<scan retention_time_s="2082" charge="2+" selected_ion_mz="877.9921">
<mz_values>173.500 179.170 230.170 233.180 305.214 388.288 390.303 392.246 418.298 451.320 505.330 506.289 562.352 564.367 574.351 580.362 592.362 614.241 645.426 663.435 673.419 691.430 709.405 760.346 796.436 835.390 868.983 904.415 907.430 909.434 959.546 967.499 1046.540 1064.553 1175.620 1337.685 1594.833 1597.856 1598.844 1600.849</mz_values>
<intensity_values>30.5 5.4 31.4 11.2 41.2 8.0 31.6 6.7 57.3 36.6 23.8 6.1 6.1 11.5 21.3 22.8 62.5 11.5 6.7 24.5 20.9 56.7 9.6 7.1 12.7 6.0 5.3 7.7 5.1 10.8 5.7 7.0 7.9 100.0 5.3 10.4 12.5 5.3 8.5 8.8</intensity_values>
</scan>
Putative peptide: (tmtpro)-ISSVPGNSEEK(tmtpro) - very high, 99%
Calculated monoisotopic mass: 1753.9707 Da
Error: -0.6 ppm
From protein: G protein-activated inward rectifier potassium channel 1 (Kcnj3, P63251)
Position in protein: 440-450
Precursor neutral mass: 1753.970 Da
Order not shown by the fragments: G6-N7
Peak annotations: {"y1": 451.320, "y2": 580.362, "y3": 709.405, "y4": 796.436, "y6": 967.499, "y7": 1064.553, "y10": 1337.685, "b1": 418.298, "b2": 505.330, "b3": 592.362, "b4": 691.430, "b7": 959.546, "b9": 1175.620, "y2-H2O": 562.352, "y7-H2O": 1046.540, "b3-H2O": 574.351, "b4-H2O": 673.419, "a1": 390.303, "a3": 564.367, "a4": 663.435, "p-H2O 2+": 868.983, "internal PGNSEE": 614.241, "cleaved tag": 305.214}

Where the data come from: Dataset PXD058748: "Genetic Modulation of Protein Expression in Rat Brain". The sample analysed here came from Rattus norvegicus. Sample conditions: material: whole brain. Digest: trypsin. Which instrument and fragmentation? Orbitrap Fusion and HCD.